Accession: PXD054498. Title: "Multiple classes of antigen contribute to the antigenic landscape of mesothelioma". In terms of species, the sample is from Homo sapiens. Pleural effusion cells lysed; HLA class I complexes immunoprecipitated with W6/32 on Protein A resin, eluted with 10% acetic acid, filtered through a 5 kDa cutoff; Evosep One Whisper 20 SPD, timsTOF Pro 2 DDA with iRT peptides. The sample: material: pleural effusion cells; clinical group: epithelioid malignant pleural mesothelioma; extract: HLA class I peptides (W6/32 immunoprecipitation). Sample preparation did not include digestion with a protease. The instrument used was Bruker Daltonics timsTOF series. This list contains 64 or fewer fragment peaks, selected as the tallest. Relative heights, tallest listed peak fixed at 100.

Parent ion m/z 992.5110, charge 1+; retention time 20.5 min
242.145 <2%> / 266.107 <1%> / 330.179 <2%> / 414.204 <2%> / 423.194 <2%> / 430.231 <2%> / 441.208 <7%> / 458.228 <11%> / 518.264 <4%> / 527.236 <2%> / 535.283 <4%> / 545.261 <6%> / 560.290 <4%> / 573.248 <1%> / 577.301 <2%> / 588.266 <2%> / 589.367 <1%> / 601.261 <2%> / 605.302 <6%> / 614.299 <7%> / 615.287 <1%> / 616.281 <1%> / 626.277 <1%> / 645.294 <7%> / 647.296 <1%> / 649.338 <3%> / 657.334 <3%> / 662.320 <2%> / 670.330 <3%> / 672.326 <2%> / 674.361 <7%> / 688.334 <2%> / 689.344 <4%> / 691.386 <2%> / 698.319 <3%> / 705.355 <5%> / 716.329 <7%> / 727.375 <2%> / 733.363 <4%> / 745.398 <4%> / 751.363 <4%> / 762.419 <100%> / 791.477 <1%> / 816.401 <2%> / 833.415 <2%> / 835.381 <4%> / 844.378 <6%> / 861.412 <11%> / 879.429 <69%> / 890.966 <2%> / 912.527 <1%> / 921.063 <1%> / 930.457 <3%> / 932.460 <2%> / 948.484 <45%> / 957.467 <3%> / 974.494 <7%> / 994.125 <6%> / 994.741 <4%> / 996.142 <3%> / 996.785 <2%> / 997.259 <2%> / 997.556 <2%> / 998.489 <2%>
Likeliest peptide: TEARFGAQL
Match probability: 99%
Error: -5.0 ppm; Cleavages seen: 7 of 8; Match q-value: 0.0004; Source protein: Keratin, type I cytoskeletal 19 (KRT19, P08727); Protein's organism: Homo sapiens; Neutral mass: 991.504 Da; Order not shown by the fragments: T1-E2
Fragment ions: 242.145 = y2-H2O+ | 430.231 = a4+ | 441.208 = b4-NH3+ | 458.228 = b4+ | 518.264 = y5-NH3+ | 535.283 = y5+ | 577.301 = a5+ | 588.266 = b5-NH3+ | 605.302 = b5+ | 645.294 = b6-NH3+ | 662.320 = b6+ | 674.361 = y6-NH3+ | 691.386 = y6+ | 705.355 = a7+ | 716.329 = b7-NH3+ | 733.363 = b7+ | 745.398 = y7-NH3+ | 762.419 = y7+ | 833.415 = a8+ | 844.378 = b8-NH3+ | 861.412 = b8+ | 974.494 = p-H2O+